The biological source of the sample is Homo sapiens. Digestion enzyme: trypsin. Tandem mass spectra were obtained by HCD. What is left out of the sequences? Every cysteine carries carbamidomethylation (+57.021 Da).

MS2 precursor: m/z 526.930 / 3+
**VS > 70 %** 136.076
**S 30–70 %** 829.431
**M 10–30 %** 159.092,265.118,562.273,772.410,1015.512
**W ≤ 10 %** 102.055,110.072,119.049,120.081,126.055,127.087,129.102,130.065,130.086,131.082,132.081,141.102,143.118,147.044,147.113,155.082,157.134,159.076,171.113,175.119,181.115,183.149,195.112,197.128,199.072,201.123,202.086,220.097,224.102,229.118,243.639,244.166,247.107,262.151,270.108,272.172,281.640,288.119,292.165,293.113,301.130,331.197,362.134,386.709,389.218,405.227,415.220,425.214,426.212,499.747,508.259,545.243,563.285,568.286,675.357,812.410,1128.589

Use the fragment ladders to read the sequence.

For the precursor at m/z 526.930 in charge state 3+, the neutral mass is 1577.768 Da.

The y series goes from the C-terminus, and its starting value is water plus a proton (19.018):
y1 175.119: +156.101 = R
y2 262.151: +87.032 = S
y3 425.214: +163.063 = Y
y4 562.273: +137.059 = H
y5 675.357: +113.084 = L/I
y6 772.410: +97.053 = P
y7 829.431: +57.021 = G
y8 1015.512: +186.081 = W
y9 1128.589: +113.077 = L/I
From the final y ion to the whole peptide (MH+): 450.19 = a gap, left open

Putting the steps together: [450.19]LWGPLHYSR. This is not a full sequence. I and L are not distinguished.

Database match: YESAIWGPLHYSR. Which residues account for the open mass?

- YESA: calculated 450.175, observed 450.19
Whole peptide: calculated 1577.763 Da, measured 1577.768.

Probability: 99%
Peak annotations: 136.076 = imm. Y, 829.431 = y7, 265.118 = a2, 159.092 = imm. W, 1015.512 = y8, 772.410 = y6, 562.273 = y4, 425.214 = y3, 175.119 = y1, 499.747 = y8-NH3²⁺, 293.113 = b2, 415.220 = y7²⁺, 110.072 = imm. H, 675.357 = y5, 281.640 = y4²⁺, 508.259 = y8²⁺, 386.709 = y6²⁺, 262.151 = y2, 270.108 = int ESA-H2O, 102.055 = imm. E, 155.082 = int GP, 131.082 = int SA-CO, 288.119 = int ESA, 812.410 = y7-NH3, 362.134 = b3-H2O, 301.130 = int HY, 127.087 = int GP-CO, 159.076 = int SA, 545.243 = y4-NH3, 1128.589 = y9, 405.227 = int GPLH